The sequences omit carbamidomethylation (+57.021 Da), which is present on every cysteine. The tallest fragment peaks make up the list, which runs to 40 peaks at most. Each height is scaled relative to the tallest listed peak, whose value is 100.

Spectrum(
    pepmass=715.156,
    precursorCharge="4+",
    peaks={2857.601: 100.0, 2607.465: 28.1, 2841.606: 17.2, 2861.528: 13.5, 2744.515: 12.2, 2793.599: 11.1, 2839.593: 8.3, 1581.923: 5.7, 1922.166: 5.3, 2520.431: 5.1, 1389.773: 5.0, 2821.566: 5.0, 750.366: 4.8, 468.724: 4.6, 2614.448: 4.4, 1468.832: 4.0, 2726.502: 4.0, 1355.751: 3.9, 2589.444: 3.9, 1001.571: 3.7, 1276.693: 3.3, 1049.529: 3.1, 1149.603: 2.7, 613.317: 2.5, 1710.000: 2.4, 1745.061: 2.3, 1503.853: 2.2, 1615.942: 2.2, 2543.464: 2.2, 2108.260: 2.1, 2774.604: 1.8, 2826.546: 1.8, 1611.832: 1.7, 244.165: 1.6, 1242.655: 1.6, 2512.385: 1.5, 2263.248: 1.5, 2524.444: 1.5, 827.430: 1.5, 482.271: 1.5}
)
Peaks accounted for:
244.165  y2+
482.271  y4+
1242.655  y10+
1355.751  y11+
1468.832  y12+
1581.923  y13+
1710.000  y14+
1922.166  y16+
2108.260  y17+
2520.431  y20+
2607.465  y21+
2744.515  y22+
750.366  b6+
468.724  b7++
1049.529  b8+
1276.693  b10+
1389.773  b11+
1615.942  b13+
2263.248  b18+
2614.448  b21+
2543.464  y21-CH4SO+
2589.444  y21-H2O+
2726.502  y22-H2O+
2857.601  prec+
Leading candidate: LHSFQHWLVKLIIKQM(+15.99)MLIHTPK
ID confidence: 0.55
Other candidates: LHSFQHWLVKLIIKQMM(+15.99)LIHTPK (0.45)
These differ only in where the modification sits.
Precursor neutral mass: 2856.595 Da

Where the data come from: The sample was prepared from Mus musculus. Conditions of this sample: treatment: proximity-dependent biotinylation of Lima1 interactors; extract: anti-biotin antibody enrichment of biotinylated peptides. Protein digestion was performed with trypsin. Instrument: timsTOF Pro. Where isotope peaks gave a fragment's charge, it was converted to its singly charged m/z.